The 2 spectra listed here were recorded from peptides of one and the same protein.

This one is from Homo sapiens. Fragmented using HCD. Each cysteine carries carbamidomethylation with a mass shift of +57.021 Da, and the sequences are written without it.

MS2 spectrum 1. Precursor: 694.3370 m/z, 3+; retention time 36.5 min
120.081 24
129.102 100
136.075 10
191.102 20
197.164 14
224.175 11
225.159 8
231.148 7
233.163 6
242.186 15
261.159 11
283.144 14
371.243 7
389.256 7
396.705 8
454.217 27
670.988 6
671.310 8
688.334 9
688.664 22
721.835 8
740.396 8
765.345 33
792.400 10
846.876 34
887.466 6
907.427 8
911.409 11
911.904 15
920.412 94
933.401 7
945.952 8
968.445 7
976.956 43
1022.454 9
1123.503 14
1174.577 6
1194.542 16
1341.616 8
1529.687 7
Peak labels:
- 191.102: y2
- 792.400: y7
- 396.705: y7(2+)
- 907.427: y8
- 454.217: y8(2+)
- 1022.454: y9
- 1123.503: y10
- 1194.542: y11
- 1341.616: y12
- 671.310: y12(2+)
- 721.835: y13(2+)
- 1529.687: y14
- 765.345: y14(2+)
- 846.876: y15(2+)
- 920.412: y16(2+)
- 976.956: y17(2+)
- 242.186: b2
- 389.256: b3
- 740.396: b6
- 887.466: b7
- 1174.577: b10
- 945.952: b16(2+)
- 911.409: y16-H2O(2+)
- 911.904: y16-NH3(2+)
- 968.445: y17-NH3(2+)
- 224.175: b2-H2O
- 225.159: b2-NH3
- 371.243: b3-H2O
- 688.334: precursor-H2O(3+)
- 688.664: precursor-NH3(3+)
- 233.163: internal-LF-CO
- 261.159: internal-LF
- 120.081: immonium F
- 136.075: immonium Y
Match: KLFYSTFATDDRKEGMTA
Confidence: 0.99
Not ruled out: none close

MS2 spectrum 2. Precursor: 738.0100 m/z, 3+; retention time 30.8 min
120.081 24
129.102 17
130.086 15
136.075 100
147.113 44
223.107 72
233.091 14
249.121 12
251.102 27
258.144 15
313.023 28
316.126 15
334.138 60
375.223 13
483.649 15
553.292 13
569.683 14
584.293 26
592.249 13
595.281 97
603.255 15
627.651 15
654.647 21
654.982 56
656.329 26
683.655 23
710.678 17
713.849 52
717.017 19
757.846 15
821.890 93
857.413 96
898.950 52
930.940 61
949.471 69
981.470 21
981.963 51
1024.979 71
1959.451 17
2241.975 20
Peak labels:
- 147.113: y1
- 375.223: y3
- 656.329: y11(2+)
- 713.849: y12(2+)
- 821.890: y14(2+)
- 857.413: y15(2+)
- 930.940: y16(2+)
- 981.470: y17(2+)
- 654.647: y17(3+)
- 1024.979: y18(2+)
- 683.655: y18(3+)
- 251.102: b2
- 129.102: y1-H2O
- 130.086: y1-NH3
- 258.144: y2-H2O
- 949.471: y17-CH4SO(2+)
- 233.091: b2-H2O
- 334.138: b3-H2O
- 223.107: a2
- 249.121: internal-TF
- 120.081: immonium F
- 136.075: immonium Y
Match: YSTFATDDRKEGM[+15.9949]TAFVEK
Confidence: 0.99
Not ruled out: none close

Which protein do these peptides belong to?
Enoyl-CoA hydratase, mitochondrial (ECHS1, P30084).

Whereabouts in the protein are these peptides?
KLFYSTFATDDRKEGMTA (261-278), YSTFATDDRKEGMTAFVEK (264-282).

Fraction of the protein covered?
covered=22; length=290 residues; coverage=8%